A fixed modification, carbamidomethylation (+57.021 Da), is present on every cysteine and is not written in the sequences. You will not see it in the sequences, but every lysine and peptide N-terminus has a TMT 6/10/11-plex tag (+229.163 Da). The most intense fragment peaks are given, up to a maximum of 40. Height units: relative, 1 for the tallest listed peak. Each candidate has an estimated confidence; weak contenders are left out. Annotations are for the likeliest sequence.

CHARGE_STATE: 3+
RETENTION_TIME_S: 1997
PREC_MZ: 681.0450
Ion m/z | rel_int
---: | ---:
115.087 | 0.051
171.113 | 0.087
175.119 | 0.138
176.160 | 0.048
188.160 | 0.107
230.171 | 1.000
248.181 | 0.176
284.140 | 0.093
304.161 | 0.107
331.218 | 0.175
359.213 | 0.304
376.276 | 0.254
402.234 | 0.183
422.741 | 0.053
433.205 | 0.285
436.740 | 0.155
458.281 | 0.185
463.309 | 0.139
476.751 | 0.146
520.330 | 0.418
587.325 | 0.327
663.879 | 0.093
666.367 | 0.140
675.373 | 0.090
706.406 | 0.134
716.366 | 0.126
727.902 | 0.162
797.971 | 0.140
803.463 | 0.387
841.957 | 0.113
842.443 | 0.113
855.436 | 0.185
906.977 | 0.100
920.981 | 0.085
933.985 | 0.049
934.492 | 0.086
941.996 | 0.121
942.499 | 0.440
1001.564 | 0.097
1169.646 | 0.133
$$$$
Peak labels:
- 230.171: cleaved tag
- 284.140: internal-PW
- 331.218: a1
- 359.213: b1
- 376.276: y1
- 402.234: y5(2+)
- 436.740: b5(2+)
- 458.281: b2
- 463.309: y2
- 476.751: b6-NH3(2+)
- 520.330: y3
- 587.325: b3
- 675.373: prec-NH3(3+)
- 706.406: y4
- 716.366: b4
- 727.902: y11(2+)
- 803.463: y5
- 841.957: y13(2+)
- 855.436: b5-NH3
- 1001.564: y7
- 1169.646: y9
Matches:
#1 EVEERPAPTPWGSK - 99%
Modifications: only the fixed ones; Calculated monoisotopic mass: 2040.1046 Da; Mass error: +4.2 ppm; Matched intensity: 67%; Bond coverage: 11 of 13; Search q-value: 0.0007

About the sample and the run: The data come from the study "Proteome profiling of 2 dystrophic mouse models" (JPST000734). The sample under study is from Mus musculus. Experimental condition: strain: C57BL/6 background; material: tibialis anterior muscle; health: mixed: healthy and Duchenne muscular dystrophy models; time: 80 weeks of age; multiplexed genotypes: wild type, mdx, mdx52 (3 mice each); fraction: IEF fraction 67. The proteins had been digested by trypsin. Instrument used: Q Exactive. Fragmentation used: HCD.